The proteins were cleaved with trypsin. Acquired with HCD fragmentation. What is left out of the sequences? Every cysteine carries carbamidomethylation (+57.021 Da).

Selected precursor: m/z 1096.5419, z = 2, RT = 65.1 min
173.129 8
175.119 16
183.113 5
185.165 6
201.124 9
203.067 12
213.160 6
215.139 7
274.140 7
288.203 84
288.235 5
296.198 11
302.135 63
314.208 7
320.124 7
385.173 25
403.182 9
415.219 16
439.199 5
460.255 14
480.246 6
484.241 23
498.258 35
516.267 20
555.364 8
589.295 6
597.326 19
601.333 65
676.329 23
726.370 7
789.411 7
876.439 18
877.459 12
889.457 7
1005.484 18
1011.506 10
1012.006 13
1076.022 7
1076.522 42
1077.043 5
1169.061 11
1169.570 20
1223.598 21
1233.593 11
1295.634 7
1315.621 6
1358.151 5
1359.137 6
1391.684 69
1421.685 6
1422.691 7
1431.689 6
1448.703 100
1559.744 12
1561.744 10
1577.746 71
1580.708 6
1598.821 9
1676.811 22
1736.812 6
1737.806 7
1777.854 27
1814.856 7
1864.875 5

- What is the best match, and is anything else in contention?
  SDVITVEGPAFAESISEGDIR [confident]

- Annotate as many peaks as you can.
  175.119 is y1; 288.203 is y2; 460.255 is y4; 589.295 is y5; 676.329 is y6; 789.411 is y7; 876.439 is y8; 1005.484 is y9; 1076.522 is y10; 1223.598 is y11; 1391.684 is y13; 1448.703 is y14; 1577.746 is y15; 1676.811 is y16; 1777.854 is y17; 203.067 is b2; 302.135 is b3; 415.219 is b4; 516.267 is b5; 1431.689 is y14-NH3; 1559.744 is y15-H2O; 498.258 is b5-H2O; 597.326 is b6-H2O; 726.370 is b7-H2O; 274.140 is a3; 173.129 is int TV-CO; 183.113 is int TV-H2O; 185.165 is int VI-CO; 201.124 is int TV; 213.160 is int VI; 215.139 is int IT; 296.198 is int VIT-H2O; 314.208 is int VIT